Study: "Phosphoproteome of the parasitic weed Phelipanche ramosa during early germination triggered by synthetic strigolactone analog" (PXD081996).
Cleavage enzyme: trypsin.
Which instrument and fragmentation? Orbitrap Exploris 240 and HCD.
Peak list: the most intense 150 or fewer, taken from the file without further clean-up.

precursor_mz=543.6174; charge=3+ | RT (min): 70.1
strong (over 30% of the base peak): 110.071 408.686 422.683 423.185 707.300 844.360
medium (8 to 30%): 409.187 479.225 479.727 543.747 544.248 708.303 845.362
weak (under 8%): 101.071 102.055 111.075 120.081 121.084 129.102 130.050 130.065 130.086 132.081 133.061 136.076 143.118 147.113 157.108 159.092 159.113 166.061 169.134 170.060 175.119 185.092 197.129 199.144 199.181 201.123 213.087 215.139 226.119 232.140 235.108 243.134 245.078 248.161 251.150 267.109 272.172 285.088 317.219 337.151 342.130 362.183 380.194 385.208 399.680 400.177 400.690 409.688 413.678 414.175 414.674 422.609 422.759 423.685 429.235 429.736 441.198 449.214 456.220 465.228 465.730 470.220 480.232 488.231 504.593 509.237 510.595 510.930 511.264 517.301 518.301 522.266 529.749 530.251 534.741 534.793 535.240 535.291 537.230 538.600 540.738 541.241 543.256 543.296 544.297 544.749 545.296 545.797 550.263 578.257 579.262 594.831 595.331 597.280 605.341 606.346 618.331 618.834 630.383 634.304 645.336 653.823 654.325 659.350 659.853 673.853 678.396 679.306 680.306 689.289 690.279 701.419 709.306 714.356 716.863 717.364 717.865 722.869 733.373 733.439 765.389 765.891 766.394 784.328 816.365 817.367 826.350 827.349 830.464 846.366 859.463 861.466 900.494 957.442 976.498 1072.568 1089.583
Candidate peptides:
1) VPDEVIDKVQEETK	fairly high
Chemical formula: C70H117N17O27
Explained intensity: 8%
Cleavages seen: 11 of 13
Precursor neutral mass: 1627.830 Da
Residues the ladder does not order: Q10-E12
Matched peaks:
mz,ion
147.113,y1
248.161,y2
634.304,y5
733.373,y6
861.466,y7
976.498,y8
1089.583,y9
545.296,y9++
594.831,y10++
659.350,y11++
716.863,y12++
765.389,y13++
510.595,y13+++
197.129,b2
441.198,b4
129.102,y1-H2O
130.086,y1-NH3
488.231,y4-H2O
169.134,a2
101.071,imm(Q)
102.055,imm(E)
510.930,y13+++ isotope
511.264,y13+++ 2nd isotope
545.797,y9++ isotope
595.331,y10++ isotope
659.853,y11++ isotope
717.364,y12++ isotope
717.865,y12++ 2nd isotope
765.891,y13++ isotope
766.394,y13++ 2nd isotope